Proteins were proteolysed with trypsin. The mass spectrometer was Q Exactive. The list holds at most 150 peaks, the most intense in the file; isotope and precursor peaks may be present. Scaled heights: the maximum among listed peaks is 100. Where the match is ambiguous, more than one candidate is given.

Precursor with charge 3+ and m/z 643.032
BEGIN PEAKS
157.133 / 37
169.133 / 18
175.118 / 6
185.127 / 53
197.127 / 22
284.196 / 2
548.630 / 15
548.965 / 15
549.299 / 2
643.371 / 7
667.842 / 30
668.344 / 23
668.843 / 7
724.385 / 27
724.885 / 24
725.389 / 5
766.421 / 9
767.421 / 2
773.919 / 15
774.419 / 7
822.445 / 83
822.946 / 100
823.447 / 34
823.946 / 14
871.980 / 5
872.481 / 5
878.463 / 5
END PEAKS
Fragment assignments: 157.133 -> a2, 169.133 -> VP-CO internal, 175.118 -> y1, 185.127 -> b2, 197.127 -> VP internal, 284.196 -> b3, 548.630 -> y14^3, 548.965 -> y14^3 isotope, 549.299 -> y14^3 2nd isotope, 667.842 -> y11^2, 668.344 -> y11^2 isotope, 668.843 -> y11^2 2nd isotope, 724.385 -> y12^2, 724.885 -> y12^2 isotope, 725.389 -> y12^2 2nd isotope, 766.421 -> y6, 767.421 -> y6 isotope, 773.919 -> y13^2, 774.419 -> y13^2 isotope, 822.445 -> y14^2, 822.946 -> y14^2 isotope, 823.447 -> y14^2 2nd isotope, 823.946 -> y14^2 3rd isotope, 871.980 -> y15^2, 872.481 -> y15^2 isotope
Top candidate: ALVPVLPGREEFPYAIR
How sure: high
Elemental formula: C91H143N23O23
Calculated mass: 1926.0727 Da
Matched intensity: 98%
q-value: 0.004
Neutral mass: 1926.074 Da